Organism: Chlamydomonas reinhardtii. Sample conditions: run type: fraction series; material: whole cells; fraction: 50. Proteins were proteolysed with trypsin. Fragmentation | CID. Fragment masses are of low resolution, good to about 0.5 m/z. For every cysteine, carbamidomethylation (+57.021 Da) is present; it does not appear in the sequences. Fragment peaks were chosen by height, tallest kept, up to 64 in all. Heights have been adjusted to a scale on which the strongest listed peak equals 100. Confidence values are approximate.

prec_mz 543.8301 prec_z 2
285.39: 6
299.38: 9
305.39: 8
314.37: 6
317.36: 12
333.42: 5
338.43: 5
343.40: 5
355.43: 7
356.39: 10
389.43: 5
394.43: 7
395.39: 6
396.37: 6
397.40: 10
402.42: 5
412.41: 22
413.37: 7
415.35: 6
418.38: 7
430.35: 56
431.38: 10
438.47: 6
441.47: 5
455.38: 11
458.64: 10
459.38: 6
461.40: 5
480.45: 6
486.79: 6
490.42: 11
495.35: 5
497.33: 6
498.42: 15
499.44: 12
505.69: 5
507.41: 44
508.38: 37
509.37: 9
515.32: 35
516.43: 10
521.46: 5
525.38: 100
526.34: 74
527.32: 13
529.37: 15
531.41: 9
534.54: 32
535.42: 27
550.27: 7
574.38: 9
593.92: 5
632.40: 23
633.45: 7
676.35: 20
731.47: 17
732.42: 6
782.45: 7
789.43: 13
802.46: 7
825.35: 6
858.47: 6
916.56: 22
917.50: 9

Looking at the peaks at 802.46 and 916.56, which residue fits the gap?
A difference of 114.10 is observed; it matches asparagine (N), residue mass 114.04.

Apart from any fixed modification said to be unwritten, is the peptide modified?
The answer is no.

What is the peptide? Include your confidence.
AVNAVTLLTGK (prob. 0.99)

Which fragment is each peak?
- y4, 418.38
- b5, 455.38
- y5, 531.41
- p-H2O 2+, 534.54
- y6, 632.40
- y6 iso1, 633.45
- y7, 731.47
- y7 iso1, 732.42
- b8, 782.45
- y8, 802.46
- y9, 916.56
- y9 iso1, 917.50

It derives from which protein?
Right handed beta helix domain-containing protein (CHLRE_09g401050v5, A0A2K3DCU8), residues 25 to 35.

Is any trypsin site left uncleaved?
There are none.